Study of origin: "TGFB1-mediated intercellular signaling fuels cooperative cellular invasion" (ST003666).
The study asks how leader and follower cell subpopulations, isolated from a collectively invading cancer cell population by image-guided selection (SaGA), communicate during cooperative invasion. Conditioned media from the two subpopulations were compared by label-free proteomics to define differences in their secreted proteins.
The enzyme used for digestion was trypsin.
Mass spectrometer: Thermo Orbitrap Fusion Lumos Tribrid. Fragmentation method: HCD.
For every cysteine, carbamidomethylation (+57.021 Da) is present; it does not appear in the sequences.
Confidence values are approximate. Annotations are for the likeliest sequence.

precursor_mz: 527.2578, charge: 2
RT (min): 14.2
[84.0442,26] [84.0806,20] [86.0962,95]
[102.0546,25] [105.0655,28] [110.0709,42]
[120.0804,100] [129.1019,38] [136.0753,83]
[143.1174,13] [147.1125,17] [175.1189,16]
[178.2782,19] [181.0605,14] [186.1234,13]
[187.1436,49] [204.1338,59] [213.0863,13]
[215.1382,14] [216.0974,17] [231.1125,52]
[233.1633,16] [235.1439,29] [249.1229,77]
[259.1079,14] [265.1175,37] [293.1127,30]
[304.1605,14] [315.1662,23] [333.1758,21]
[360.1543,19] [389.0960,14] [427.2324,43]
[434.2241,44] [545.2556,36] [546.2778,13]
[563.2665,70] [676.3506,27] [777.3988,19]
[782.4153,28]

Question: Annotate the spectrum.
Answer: [(84.0442, "Imm-E-H2O"), (84.0806, "Imm-K-NH3"), (86.0962, "Imm-L/I"), (102.0546, "a1"), (120.0804, "Imm-F"), (129.1019, "y1-H2O"), (147.1125, "y1"), (186.1234, "y2-H2O"), (187.1436, "internal TI-CO"), (204.1338, "y2"), (215.1382, "internal TI"), (249.1229, "a2"), (259.1079, "b2-H2O"), (315.1662, "y3-H2O"), (333.1758, "y3"), (360.1543, "b3-H2O"), (434.2241, "y4"), (545.2556, "y5-H2O"), (563.2665, "y5"), (676.3506, "y6"), (777.3988, "y7")]

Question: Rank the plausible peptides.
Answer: EFTIETEGK
Probability correct: 99%

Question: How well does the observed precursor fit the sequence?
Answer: The calculated value is m/z 527.2586, and the resulting error is -1.5 ppm.

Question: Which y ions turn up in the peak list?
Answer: y1, y2, y3, y4, y5, y6 and y7.

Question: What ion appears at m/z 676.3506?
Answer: m/z 676.3506 is identified as y6, representing the last 6 residues (IETEGK), charge 1+.